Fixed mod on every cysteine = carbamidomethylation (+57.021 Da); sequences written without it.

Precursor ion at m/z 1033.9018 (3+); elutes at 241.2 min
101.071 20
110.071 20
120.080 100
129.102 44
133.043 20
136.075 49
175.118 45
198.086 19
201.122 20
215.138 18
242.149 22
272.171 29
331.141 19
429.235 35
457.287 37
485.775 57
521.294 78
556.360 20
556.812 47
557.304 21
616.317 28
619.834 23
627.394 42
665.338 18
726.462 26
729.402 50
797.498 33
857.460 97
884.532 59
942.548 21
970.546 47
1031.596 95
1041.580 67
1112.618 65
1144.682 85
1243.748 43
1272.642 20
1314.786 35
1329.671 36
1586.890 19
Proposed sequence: (+42.01)-AFRQALQLAACGLAGGSAAVLFSAVAVGKPR
Estimated probability: 99%
Alternatives: none
Modified residues: acetylation on the N-terminus | Formula: C138H227N41O38S | Calculated mass: 3098.6811 Da | Mass error: +0.8 ppm | Bonds covered: 21 of 30 | From protein: Serine/threonine-protein phosphatase PGAM5, mitochondrial (PGAM5, Q96HS1) | Residues: 2-32 | Organism: Homo sapiens | Neutral mass: 3098.684 Da | Residues whose order the peaks leave open: A1-A5, L13-A14, G15-A18, G28-K29
Ions assigned:
120.080 immonium F
857.460 b7
1031.596 y10
1144.682 y11
521.294 b9++
1041.580 b9
1112.618 b10
884.532 y9
485.775 b8++
729.402 b6
970.546 b8
556.812 b10++
175.118 y1
1243.748 y12
627.394 y6
457.287 y4
1329.671 b12
1314.786 y13
429.235 b7++
797.498 y8
272.171 y2
616.317 b5
726.462 y7
242.149 int LQ
942.548 a8
1272.642 b11
556.360 y5
101.071 immonium Q
133.043 immonium C(cam)
1586.890 y17
331.141 int CGL
665.338 b12++

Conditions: The biological source of the sample is Homo sapiens. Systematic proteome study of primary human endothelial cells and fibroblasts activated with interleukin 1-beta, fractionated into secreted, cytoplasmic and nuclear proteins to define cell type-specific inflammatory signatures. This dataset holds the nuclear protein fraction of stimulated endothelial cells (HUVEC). Digest: trypsin. Fragmentation was carried out by HCD.